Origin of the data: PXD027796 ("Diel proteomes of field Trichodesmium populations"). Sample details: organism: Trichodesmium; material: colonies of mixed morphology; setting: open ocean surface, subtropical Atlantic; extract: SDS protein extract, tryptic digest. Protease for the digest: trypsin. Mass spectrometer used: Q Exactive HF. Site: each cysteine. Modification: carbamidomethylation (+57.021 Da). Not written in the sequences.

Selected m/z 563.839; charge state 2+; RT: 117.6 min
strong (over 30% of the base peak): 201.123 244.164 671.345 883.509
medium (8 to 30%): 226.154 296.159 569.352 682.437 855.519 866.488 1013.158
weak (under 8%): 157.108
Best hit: R[+14.0157]WVLLSNPK - outside chance, 30%
Explained peaks: 201.123 is int. LS, 226.154 is y2-H2O, 244.164 is y2, 569.352 is b4, 682.437 is b5, 855.519 is a7, 866.488 is b7-NH3, 883.509 is b7